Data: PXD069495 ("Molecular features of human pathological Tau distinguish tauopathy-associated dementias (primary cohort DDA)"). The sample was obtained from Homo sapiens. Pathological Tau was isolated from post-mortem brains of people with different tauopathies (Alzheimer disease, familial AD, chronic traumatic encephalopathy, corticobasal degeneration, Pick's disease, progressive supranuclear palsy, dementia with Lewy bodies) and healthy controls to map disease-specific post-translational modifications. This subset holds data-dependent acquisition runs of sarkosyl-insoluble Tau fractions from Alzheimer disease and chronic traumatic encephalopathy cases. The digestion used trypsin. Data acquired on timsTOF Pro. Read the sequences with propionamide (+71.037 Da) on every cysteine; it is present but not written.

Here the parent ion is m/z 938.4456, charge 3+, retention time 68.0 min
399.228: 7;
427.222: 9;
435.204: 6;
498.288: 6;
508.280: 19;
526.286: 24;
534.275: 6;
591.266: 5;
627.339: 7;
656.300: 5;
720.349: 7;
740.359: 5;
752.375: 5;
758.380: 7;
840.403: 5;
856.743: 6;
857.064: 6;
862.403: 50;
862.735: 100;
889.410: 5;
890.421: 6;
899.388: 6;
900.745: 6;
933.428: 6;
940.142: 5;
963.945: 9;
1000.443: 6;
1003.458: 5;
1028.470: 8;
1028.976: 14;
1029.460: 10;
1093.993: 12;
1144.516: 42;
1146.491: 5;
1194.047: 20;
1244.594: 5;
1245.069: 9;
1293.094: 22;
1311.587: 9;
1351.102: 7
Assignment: IDPTVTMMQVEEKPDVTYSDVGGCK, probability 99%
Molecular formula: C119H193N29O43S3 | Calculated mass: 2812.2969 Da | Error: +6.4 ppm | Species: Homo sapiens | Order taken from the database: Q9-E12, P14-V16, Y18-D20, G22-K25
Peak assignments:
a_4+	399.228
b_4+	427.222
y_4+	435.204
b_5-H2O+	508.280
b_5+	526.286
y_5+	534.275
b_6+	627.339
y_12++	656.300
y_13++	720.349
b_7-H2O+	740.359
b_7+	758.380
y_23+++	862.403
y_23+++ isotope	862.735
b_8+	889.410
y_16-NH3++	890.421
y_8+	899.388
y_24+++	900.745
y_9+	1000.443
y_18++	1028.470
y_18++ isotope	1028.976
y_19++	1093.993
y_20++	1144.516
y_21++	1194.047
y_22++	1244.594
y_23++	1293.094
y_12+	1311.587